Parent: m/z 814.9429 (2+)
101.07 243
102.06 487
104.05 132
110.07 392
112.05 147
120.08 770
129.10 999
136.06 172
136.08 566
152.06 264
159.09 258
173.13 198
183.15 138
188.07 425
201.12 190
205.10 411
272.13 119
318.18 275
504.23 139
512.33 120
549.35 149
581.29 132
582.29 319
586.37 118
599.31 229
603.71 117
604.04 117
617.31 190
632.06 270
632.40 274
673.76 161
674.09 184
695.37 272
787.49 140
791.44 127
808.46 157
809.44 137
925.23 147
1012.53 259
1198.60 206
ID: TSTVDLPIENQLLW (confidence 90%)
PTMs: none
Error: +15.7 ppm
Matched intensity: 35%
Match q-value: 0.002
Taxon: Homo sapiens
Residues the ladder does not order: T1-D5, P7-Q11
Ions assigned:
- 102.06: imm. E
- 205.10: y1
- 582.29: int(PIENQ)
- 318.18: y2
- 695.37: int(PIENQL)
- 1012.53: y8
- 159.09: imm. W
- 101.07: imm. Q
- 599.31: b6-H2O
- 1198.60: b11
- 617.31: b6
- 504.23: b5
- 809.44: b8-H2O
- 272.13: b3-H2O

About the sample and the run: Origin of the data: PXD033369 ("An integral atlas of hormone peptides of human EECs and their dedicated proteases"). The sample comes from Homo sapiens. Sample details: genotype: CPE knockout. Cleavage enzyme: trypsin. Analysis was carried out on Orbitrap Exploris 480.